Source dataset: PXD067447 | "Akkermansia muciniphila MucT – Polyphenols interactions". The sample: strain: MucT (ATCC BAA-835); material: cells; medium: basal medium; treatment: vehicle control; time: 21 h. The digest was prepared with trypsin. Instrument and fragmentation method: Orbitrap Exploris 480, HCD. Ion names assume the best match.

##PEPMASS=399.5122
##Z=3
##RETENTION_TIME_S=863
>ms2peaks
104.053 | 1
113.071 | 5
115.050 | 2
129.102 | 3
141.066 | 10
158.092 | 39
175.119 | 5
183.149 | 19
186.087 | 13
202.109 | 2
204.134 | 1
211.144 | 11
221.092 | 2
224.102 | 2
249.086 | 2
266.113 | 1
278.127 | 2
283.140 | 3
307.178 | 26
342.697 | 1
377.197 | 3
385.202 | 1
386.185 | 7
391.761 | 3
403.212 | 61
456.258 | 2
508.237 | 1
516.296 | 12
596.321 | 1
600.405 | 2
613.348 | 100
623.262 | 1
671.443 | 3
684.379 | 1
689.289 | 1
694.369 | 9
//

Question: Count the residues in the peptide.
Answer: Length: 10 residues.

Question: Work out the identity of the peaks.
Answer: y(1) +R = 175.119 | y(2) +C = 278.127 | y(3) +V = 377.197 | y(4) +M = 508.237 | y(5) +D = 623.262 | b(6) = 689.289 | y(1)-NH3 = 158.092 | imm(M) = 104.053

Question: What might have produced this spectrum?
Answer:
1. KGQMEDMVCR (99%)
Further peaks fit a co-eluting peptide: NAPLPMR, charge 2, m/z 399.72; its peaks: b(2) = 186.087 | b(3) = 283.140 | y(3) = 403.212 | y(4) = 516.296 | y(5) = 613.348